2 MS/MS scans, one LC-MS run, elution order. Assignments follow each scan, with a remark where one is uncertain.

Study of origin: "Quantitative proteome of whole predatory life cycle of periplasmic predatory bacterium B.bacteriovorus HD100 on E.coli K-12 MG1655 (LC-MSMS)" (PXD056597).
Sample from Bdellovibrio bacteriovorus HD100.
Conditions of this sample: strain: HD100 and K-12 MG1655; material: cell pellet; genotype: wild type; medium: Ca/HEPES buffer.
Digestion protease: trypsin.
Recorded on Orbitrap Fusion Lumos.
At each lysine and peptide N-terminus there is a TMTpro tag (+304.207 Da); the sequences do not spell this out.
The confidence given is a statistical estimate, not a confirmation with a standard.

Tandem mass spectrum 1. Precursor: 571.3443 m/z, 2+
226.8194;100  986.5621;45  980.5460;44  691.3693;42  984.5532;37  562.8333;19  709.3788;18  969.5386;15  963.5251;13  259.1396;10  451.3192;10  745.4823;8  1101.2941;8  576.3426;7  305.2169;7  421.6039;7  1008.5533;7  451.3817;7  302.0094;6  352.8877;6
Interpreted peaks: no assignments
Interpretation: unknown

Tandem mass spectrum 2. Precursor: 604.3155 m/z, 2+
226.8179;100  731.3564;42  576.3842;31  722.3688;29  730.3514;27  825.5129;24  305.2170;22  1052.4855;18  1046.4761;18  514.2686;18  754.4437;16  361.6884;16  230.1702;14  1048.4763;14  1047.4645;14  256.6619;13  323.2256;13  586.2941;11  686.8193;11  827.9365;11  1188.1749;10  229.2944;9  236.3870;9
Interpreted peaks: no assignments
Interpretation: unassigned